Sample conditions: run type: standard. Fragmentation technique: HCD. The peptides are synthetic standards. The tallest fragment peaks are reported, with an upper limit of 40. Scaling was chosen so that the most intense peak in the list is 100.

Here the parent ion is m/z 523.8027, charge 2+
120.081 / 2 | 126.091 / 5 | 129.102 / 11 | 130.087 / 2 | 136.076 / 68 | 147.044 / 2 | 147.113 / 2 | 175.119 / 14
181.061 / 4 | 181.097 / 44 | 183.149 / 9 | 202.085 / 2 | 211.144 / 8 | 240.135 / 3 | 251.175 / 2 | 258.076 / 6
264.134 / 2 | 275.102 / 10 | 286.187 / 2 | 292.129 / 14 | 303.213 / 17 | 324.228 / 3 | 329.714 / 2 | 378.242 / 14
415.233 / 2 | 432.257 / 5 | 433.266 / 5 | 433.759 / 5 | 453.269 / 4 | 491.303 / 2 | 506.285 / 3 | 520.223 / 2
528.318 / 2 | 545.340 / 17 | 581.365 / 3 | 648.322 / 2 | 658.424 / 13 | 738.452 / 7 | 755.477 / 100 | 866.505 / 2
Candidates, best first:
#1 YQPLLEKR - 0.99
PTMs: none | Elemental formula: C48H79N13O13 | Theoretical neutral mass: 1045.5920 Da | Precursor error: -1.1 ppm | Explained intensity: 78% | Precursor neutral mass: 1045.591 Da | Order not fixed by the main ion series: Y1-Q2
Ion assignments:
y1+: 175.119
y2+: 303.213
y3+: 432.257
y4+: 545.340
y5+: 658.424
y5++: 329.714
y6+: 755.477
y6++: 378.242
b2+: 292.129
y2-NH3+: 286.187
y3-NH3+: 415.233
y4-NH3+: 528.318
y6-NH3+: 738.452
y7-NH3+: 866.505
y7-H2O++: 433.266
y7-NH3++: 433.759
b2-NH3+: 275.102
a2+: 264.134
internal-PL-CO: 183.149
internal-PL: 211.144
internal-PLL: 324.228
internal-PLLE: 453.269
internal-PLLEK: 581.365
immonium Y: 136.076